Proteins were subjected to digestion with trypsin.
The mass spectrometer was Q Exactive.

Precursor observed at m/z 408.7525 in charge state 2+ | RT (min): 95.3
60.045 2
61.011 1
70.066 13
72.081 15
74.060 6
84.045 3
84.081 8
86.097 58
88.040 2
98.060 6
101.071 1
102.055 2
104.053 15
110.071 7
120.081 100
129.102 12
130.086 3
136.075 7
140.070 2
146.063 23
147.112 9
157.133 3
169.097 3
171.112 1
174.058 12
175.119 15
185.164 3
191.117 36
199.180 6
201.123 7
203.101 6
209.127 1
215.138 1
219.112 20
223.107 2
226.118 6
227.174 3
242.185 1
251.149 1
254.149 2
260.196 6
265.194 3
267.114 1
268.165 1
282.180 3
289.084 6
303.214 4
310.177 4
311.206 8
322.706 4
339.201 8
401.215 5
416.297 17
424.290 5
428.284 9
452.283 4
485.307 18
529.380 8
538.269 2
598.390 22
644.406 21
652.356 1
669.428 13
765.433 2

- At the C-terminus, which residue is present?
  The residue is lysine (K).

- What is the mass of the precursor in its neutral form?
  First m/z − 1.00728, then × 2: 815.490 Da.

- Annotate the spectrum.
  {"y1": 147.11, "y2": 260.20, "y4": 428.28, "y5": 485.31, "y6": 598.39, "y7": 669.43, "b2": 219.11, "y1-H2O": 129.10, "y1-NH3": 130.09, "y2-H2O": 242.19, "a2": 191.12, "internal-PA": 169.10, "internal-LG": 171.11, "internal-GPA": 226.12, "internal-LGP": 268.17, "internal-PAL": 282.18, "internal-ALGP": 339.20, "imm(P)": 70.07, "imm(K-NH3)": 84.08, "imm(L/I)": 86.10, "imm(F)": 120.08}

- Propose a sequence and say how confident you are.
  FALGPALK
Certainty: high

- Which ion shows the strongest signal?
  The annotation at m/z 120.081 is imm(F), which stands for the immonium ion of phenylalanine.